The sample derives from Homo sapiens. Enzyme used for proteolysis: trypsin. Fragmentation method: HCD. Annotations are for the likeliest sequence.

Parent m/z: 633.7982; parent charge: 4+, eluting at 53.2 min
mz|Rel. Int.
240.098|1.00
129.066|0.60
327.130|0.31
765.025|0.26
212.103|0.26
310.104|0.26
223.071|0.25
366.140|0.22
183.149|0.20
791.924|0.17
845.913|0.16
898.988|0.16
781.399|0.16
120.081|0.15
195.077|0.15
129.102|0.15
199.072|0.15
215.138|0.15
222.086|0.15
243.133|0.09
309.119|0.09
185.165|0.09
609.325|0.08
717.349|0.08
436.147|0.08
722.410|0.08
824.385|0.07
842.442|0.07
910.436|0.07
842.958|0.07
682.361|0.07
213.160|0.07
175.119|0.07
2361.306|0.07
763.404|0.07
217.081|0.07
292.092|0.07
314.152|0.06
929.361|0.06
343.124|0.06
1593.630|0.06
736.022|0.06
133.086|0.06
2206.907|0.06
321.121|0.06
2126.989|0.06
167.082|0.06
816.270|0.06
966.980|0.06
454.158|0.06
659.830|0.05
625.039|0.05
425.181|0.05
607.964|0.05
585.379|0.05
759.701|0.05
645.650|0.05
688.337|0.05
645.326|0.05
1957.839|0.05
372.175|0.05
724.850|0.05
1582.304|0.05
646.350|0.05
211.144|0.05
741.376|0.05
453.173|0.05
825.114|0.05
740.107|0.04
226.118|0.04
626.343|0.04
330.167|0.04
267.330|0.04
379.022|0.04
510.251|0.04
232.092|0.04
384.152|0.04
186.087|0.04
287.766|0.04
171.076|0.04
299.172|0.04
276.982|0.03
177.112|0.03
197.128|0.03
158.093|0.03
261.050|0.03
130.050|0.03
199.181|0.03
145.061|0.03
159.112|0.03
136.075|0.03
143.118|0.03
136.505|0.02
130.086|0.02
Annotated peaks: b2+ = 240.098, b3+ = 327.130, y19+++ = 765.025, a2+ = 212.103, b3-NH3+ = 310.104, b2-NH3+ = 223.071, b4-H2O+ = 366.140, y13++ = 845.913, y12++ = 781.399, F immonium = 120.081, internal-SE-H2O = 199.072, internal-EL-CO = 215.138, b2-H2O+ = 222.086, internal-EL = 243.133, b3-H2O+ = 309.119, y14++ = 910.436, y1+ = 175.119, internal-SE = 217.081, y18+++ = 736.022, y15++ = 966.980, b5-NH3+ = 454.158, internal-ELE = 372.175, y11++ = 724.850, b5-H2O+ = 453.173, internal-SEL = 330.167, internal-SGS = 232.092, b4+ = 384.152, y1-NH3+ = 158.093, internal-SG = 145.061
Leading candidate: [Gln->pyro-Glu]-QQSGSELEELMNKFHSMNQRR
P(correct): 0.90
Alternative assignments: none found
PTMs: cyclisation to pyroglutamate on the N-terminus | Chemical formula: C104H166N34O36S2 | Cleavages seen: 9 of 20 | Organism: Homo sapiens | Precursor neutral mass: 2531.164 Da | Order not fixed by the main ion series: Q1-Q2, S5-E6, M11-R20